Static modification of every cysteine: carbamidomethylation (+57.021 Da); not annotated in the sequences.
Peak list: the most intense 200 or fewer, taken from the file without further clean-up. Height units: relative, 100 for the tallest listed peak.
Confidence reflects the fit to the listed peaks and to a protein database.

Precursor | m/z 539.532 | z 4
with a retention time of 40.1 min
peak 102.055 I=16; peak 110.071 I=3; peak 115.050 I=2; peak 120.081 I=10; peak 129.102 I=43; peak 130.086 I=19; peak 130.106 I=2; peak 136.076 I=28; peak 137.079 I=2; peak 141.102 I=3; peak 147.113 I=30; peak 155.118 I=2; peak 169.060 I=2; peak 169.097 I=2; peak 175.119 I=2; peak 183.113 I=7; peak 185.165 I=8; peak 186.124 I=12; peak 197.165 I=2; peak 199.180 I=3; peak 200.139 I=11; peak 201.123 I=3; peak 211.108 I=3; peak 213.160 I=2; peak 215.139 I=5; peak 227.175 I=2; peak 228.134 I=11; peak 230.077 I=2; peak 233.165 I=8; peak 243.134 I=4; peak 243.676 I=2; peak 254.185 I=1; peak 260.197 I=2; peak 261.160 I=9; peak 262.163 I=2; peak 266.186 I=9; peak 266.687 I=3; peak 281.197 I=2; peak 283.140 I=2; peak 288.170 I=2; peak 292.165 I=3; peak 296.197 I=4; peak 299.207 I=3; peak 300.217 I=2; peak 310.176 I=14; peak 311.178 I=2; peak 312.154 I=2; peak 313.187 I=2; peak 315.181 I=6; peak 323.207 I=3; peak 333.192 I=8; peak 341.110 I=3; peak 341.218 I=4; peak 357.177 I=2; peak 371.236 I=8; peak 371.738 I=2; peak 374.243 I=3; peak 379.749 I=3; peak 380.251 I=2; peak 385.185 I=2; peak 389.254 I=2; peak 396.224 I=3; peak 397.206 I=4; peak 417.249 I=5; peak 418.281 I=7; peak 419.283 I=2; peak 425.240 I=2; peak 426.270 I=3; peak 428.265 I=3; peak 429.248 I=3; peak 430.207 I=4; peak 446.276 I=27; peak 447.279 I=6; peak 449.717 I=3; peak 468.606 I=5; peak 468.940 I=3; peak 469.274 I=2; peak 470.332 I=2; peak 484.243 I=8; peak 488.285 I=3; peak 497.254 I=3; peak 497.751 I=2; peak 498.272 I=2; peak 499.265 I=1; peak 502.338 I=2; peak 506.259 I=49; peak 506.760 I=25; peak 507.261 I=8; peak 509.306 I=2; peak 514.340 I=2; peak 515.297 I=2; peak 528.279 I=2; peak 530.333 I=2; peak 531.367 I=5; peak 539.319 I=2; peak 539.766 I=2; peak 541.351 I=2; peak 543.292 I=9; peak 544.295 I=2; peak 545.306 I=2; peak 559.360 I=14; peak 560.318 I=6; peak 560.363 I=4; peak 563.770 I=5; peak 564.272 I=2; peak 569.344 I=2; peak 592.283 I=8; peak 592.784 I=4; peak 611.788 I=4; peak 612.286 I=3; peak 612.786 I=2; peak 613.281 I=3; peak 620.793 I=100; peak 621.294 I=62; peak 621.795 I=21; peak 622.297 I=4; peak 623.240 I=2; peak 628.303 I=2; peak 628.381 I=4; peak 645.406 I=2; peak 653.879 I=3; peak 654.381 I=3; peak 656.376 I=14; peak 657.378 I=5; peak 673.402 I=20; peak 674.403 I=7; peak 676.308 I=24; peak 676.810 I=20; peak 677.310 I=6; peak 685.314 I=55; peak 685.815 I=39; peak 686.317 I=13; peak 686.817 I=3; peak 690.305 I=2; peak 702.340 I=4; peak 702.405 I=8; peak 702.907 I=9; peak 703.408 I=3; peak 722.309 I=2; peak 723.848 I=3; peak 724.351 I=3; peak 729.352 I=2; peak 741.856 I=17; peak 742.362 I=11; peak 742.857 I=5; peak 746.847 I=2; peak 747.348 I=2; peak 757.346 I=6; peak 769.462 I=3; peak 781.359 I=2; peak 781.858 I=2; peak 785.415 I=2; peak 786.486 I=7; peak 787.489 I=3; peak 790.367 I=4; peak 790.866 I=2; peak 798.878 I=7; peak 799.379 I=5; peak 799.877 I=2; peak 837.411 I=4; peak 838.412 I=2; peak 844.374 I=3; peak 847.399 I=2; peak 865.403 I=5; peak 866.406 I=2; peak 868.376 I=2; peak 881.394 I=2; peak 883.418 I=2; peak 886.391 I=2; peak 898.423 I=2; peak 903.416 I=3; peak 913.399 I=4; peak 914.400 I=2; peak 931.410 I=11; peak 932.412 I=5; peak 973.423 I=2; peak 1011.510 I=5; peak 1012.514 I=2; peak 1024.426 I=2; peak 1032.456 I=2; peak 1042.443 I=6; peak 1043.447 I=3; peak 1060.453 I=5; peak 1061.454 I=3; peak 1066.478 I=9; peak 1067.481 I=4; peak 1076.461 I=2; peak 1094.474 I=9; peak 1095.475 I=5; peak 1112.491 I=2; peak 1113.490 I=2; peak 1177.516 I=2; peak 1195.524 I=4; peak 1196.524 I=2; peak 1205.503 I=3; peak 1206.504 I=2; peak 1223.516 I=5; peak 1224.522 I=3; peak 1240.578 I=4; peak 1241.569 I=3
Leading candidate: GKFLINLEGGDIREESSYK
Posterior probability: 99%
Theoretical neutral mass: 2154.0957 Da
Species: Homo sapiens
Order taken from the database: G1-K2, R13-E14
Annotated peaks: imm. E at 102.055, int GG at 115.050, imm. F at 120.081, y1-H2O at 129.102, y1-NH3 at 130.086, y1-H2O iso1 at 130.106, imm. Y at 136.076, imm. Y iso1 at 137.079, y1 at 147.113, b2-NH3 at 169.097, b2 at 186.124, int LI-CO at 199.180, int IN-CO at 200.139, int LE-CO at 215.139, int LI at 227.175, int IN at 228.134, int GGD at 230.077, int FL-CO at 233.165, int LE at 243.134, int FL at 261.160, int FL iso1 at 262.163, y2-H2O at 292.165, y2 at 310.176, y2 iso1 at 311.178, b3-H2O at 315.181, b3 at 333.192, int LIN at 341.218, int NLE at 357.177, int FLI at 374.243, int KFL at 389.254, y3 at 397.206, a4 at 418.281, a4 iso1 at 419.283, b4-H2O at 428.265, b4-NH3 at 429.248, b4 at 446.276, b4 iso1 at 447.279, y7++ at 449.717, y4 at 484.243, int FLIN at 488.285, y8-H2O++ at 497.254, y8-H2O++ iso1 at 497.751, int KFLI at 502.338, y8++ at 506.259, y8++ iso1 at 506.760, y8++ iso2 at 507.261, int IREE at 528.279, a5 at 531.367, b5-H2O at 541.351, b5 at 559.360, b5 iso1 at 560.363, y9++ at 563.770, y9++ iso1 at 564.272, y10++ at 592.283, y10++ iso1 at 592.784, y11-H2O++ at 611.788, y11-H2O++ iso1 at 612.286, y11-H2O++ iso2 at 612.786, y5 at 613.281, y11++ at 620.793, y11++ iso1 at 621.294, y11++ iso2 at 621.795, y11++ iso3 at 622.297, a6 at 645.406, b6-NH3 at 656.376, b6-NH3 iso1 at 657.378, b6 at 673.402, b6 iso1 at 674.403, y12-H2O++ at 676.308, y12-H2O++ iso1 at 676.810, y12-H2O++ iso2 at 677.310, y12++ at 685.314, y12++ iso1 at 685.815, y12++ iso2 at 686.317, y12++ iso3 at 686.817, y13++ at 741.856, y13++ iso1 at 742.362, y13++ iso2 at 742.857, b7-NH3 at 769.462, b7 at 786.486, b7 iso1 at 787.489, y14-NH3++ at 790.367, y14-NH3++ iso1 at 790.866, y14++ at 798.878, y14++ iso1 at 799.379, y14++ iso2 at 799.877, y7-NH3 at 881.394, y7 at 898.423, y8 at 1011.510, y8 iso1 at 1012.514, y11 at 1240.578

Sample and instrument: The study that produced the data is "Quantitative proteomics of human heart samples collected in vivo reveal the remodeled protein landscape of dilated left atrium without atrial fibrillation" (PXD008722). The origin of the sample is Homo sapiens. Conditions of this sample: material: right atrium biopsy; clinical group: mitral valve regurgitation; fraction: 7. Protease used: trypsin. Instrument: Q Exactive (fragmentation by HCD).